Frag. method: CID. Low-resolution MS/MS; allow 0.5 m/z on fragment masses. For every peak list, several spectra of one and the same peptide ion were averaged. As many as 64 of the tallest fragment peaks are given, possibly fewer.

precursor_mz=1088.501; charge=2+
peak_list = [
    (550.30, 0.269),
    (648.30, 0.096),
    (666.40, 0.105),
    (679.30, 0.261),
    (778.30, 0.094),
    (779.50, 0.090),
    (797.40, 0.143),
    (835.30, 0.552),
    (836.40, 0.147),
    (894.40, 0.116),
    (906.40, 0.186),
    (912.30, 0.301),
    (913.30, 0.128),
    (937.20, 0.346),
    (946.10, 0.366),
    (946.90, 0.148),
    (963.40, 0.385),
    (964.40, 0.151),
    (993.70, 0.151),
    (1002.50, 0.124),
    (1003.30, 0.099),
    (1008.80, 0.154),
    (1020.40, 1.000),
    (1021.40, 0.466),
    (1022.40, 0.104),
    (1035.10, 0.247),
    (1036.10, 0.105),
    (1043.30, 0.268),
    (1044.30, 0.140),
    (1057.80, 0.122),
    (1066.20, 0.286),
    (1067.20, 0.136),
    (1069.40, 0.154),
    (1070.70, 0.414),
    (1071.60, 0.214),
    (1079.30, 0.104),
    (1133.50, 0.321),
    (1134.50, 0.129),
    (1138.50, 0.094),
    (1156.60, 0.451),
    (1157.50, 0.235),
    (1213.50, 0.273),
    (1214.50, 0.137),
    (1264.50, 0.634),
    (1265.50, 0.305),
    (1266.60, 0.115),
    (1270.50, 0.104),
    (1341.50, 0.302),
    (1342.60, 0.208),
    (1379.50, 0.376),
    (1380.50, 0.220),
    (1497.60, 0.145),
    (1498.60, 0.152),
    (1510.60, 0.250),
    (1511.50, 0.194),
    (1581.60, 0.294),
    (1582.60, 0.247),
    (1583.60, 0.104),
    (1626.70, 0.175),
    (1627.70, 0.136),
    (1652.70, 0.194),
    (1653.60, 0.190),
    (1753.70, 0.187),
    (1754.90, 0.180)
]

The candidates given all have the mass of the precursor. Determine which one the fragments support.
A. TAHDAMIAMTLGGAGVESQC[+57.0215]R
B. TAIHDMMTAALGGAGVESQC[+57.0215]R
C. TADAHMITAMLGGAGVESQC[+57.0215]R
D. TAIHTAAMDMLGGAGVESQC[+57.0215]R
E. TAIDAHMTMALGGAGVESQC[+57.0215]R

The peptide is TAIHTAAMDMLGGAGVESQC[+57.0215]R (D). b and y ion matches: 16 for A, 18 for B, 18 for C, 26 for D and 17 for E.

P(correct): 0.99
Ions assigned:
1020.40,y10
1264.50,y12
835.30,y7
1021.40,y10 M+1
1156.60,b11
963.40,y9
1379.50,y13
946.10,y18(2+)
1133.50,y11
1265.50,y12 M+1
1341.50,b14
912.30,b9
1581.60,y15
1213.50,b12
550.30,y4
1043.30,b10
679.30,y5
1510.60,y14
1582.60,y15 M+1
1157.50,b11 M+1
1380.50,y13 M+1
1342.60,b14 M+1
1511.50,y14 M+1
1652.70,y16
1653.60,y16 M+1
1753.70,y17
906.40,y8
1626.70,b17
1498.60,b16 M+1
964.40,y9 M+1
836.40,y7 M+1
1497.60,b16
797.40,b8
1044.30,b10 M+1
1214.50,b12 M+1
1627.70,b17 M+1
1134.50,y11 M+1
913.30,b9 M+1
1002.50,y19(2+)
894.40,b9-H2O
666.40,b7
1079.30,precursor-H2O(2+)
1270.50,b13
648.30,b7-H2O
1138.50,b11-H2O
778.30,y6